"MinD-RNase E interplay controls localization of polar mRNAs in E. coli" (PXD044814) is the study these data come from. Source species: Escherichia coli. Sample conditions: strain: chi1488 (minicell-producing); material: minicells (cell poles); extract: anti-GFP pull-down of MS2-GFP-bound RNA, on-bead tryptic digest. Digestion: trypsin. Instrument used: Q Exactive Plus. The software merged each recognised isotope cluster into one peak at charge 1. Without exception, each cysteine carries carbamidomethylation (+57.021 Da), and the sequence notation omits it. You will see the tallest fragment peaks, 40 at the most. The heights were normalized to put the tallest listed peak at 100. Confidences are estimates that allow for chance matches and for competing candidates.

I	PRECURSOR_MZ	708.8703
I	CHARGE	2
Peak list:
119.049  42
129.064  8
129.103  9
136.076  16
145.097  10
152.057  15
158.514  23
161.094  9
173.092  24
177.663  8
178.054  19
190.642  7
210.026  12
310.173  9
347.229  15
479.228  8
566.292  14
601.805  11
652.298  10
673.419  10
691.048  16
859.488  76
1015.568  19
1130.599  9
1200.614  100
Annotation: y1-H2O = 129.10; a2 = 145.10; b2 = 173.09; y3 = 347.23; y6 = 673.42; y8 = 859.49; y10 = 1015.57; y11 = 1130.60
Best hit: TANDGVDALNVLSK (very likely)
Modifications: none | Calculated mass: 1415.7256 Da | Intensity explained: 35% | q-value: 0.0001 | Protein: Sensor histidine kinase RcsC (rcsC, P0DMC5) | Position in protein: 853-866 | Organism: Escherichia coli | Residues whose order the peaks leave open: T1-A2, G5-V6, D7-A8, L9-V11, L12-K14